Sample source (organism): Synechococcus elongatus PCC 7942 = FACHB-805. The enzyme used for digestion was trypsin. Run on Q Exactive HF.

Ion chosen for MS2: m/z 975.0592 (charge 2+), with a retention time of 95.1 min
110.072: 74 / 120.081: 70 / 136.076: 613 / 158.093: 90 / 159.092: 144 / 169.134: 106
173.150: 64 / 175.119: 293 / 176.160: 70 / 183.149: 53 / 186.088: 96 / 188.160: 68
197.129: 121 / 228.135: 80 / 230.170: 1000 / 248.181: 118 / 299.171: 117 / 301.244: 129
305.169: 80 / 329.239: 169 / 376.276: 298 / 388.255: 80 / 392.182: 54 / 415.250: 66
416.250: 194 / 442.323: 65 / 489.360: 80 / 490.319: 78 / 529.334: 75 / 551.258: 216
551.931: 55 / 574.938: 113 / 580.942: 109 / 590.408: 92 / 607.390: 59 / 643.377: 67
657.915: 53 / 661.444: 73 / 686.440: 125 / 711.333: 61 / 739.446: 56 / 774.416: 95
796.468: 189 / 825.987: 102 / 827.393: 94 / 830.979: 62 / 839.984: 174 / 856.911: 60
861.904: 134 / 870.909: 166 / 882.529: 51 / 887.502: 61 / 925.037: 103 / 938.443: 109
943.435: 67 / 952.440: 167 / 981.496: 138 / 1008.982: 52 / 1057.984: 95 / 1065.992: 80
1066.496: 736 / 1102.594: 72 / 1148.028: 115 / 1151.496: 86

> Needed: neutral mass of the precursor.
Taking the proton mass 1.00728 off the m/z and then multiplying by 2 gives 1948.104 Da.

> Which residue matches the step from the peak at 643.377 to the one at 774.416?
A difference of 131.039 is observed; it matches methionine (M), residue mass 131.040.

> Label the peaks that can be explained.
376.276: y(1) +K(+229.16)
489.360: y(2) +I
590.408: y(3) +T
661.444: y(4) +A
416.250: b(1) +(+229.16)-W
529.334: b(2) +L
643.377: b(4) +GG
774.416: b(5) +M
887.502: b(6) +L
1102.594: b(8) +TN
388.255: a(1)
159.092: imm(W)
230.170: intact tag

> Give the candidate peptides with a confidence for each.
(+229.16)-WLGGMLTNWATIK(+229.16) [near certain]

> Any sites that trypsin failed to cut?
None.

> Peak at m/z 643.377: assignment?
m/z 643.377 represents b(4), namely the first 4 residues (WLGG), charge 1+.